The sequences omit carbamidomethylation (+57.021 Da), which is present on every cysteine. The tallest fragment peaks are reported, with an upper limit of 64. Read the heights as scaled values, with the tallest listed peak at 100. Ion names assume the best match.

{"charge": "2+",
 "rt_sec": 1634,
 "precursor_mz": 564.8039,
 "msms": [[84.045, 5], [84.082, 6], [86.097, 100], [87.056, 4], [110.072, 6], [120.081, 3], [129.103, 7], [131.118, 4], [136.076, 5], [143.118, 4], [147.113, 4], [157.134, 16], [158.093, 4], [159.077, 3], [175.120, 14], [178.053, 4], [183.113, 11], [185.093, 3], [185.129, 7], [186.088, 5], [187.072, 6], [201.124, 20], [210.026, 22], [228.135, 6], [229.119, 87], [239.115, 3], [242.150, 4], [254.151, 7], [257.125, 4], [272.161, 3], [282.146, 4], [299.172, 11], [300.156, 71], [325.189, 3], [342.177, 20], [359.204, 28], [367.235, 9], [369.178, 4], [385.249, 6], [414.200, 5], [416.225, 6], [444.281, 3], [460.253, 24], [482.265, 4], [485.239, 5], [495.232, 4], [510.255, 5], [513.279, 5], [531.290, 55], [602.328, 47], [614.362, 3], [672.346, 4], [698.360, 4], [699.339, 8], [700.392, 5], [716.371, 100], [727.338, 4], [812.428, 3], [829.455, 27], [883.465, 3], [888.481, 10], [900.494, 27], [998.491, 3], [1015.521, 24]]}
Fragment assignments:
y1 +R: 175.12
y3 +PS: 359.20
y4 +T: 460.25
y5 +A: 531.29
y6 +A: 602.33
y7 +N: 716.37
y8 +L: 829.46
y9 +A: 900.49
y10 +D: 1015.52
b2 +ID: 229.12
b3 +A: 300.16
y1-NH3: 158.09
y3-NH3: 342.18
y5-H2O: 513.28
y7-H2O: 698.36
y7-NH3: 699.34
y8-NH3: 812.43
y9-NH3: 883.47
y10-NH3: 998.49
b3-H2O: 282.15
b5-NH3: 510.26
a2: 201.12
a3: 272.16
int. AL-CO: 157.13
int. DA-CO: 159.08
int. PS: 185.09
int. AL: 185.13
int. NA: 186.09
int. DA: 187.07
int. LN: 228.14
int. NAA: 257.13
int. ALN: 299.17
int. DALN: 414.20
imm L/I: 86.10
imm N: 87.06
Proposed sequence: IDALNAATPSR 99%
Mass error: -0.2 ppm
Explained intensity: 82%
Bond coverage: 9 of 10
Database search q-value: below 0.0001
Taxon: Gibberella zeae
Neutral mass: 1127.593 Da
Residues the ladder does not order: P9-S10

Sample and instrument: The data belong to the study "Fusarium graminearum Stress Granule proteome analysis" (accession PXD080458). The sample is from Fusarium graminearum. Experimental condition: extract: stress granule-enriched fraction. Enzyme: trypsin. The instrument was Q Exactive.